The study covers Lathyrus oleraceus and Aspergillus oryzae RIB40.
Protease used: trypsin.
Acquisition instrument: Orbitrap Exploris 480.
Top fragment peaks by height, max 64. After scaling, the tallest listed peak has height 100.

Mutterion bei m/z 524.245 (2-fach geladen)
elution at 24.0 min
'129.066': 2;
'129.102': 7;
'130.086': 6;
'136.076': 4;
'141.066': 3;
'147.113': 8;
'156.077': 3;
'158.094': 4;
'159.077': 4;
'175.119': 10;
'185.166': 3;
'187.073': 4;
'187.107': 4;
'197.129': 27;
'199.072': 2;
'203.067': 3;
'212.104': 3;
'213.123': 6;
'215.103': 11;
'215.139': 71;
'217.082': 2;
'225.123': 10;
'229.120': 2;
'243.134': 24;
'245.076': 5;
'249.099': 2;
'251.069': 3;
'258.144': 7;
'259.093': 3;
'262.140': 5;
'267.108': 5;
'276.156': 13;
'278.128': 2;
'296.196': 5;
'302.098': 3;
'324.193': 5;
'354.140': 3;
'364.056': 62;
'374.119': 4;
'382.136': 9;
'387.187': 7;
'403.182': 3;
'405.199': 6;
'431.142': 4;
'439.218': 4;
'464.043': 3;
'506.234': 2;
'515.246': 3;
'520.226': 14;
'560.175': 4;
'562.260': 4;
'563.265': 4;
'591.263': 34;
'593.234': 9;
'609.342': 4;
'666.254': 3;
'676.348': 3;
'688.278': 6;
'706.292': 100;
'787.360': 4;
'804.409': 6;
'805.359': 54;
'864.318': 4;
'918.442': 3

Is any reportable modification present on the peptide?
Modifications to report: none.

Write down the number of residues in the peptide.
Peptide length = 9 residues.

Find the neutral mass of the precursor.
Neutral mass: 1046.475 Da; formula: (m/z − 1.00728) × 2.

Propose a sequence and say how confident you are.
1. ELVDADEEK (99%)

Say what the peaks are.
ion	m/z
y1-H2O	129.102
y1-NH3	130.086
y1	147.113
int(DA-CO)	159.077
int(DA)	187.073
int(VD-CO)	187.107
int(VD)	215.103
a2	215.139
int(DE-CO)	217.082
b2-H2O	225.123
b2	243.134
int(DE)	245.076
y2-H2O	258.144
int(EE)	259.093
y2	276.156
int(DAD)	302.098
b3-H2O	324.193
int(DEE)	374.119
y3-H2O	387.187
y7++	403.182
y3	405.199
int(DADE)	431.142
b4-H2O	439.218
parent-H2O++	515.246
y4	520.226
y5	591.263
y6-H2O	688.278
y6	706.292
y7	805.359
y8	918.442

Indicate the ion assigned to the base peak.
The peak at m/z 706.292 belongs to y6, i.e. the last 6 residues (DADEEK), charge 1+.

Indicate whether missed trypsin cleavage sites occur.
No missed cleavages.

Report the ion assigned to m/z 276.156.
m/z 276.156 is labelled y2, which refers to the last 2 residues (EK), charge 1+.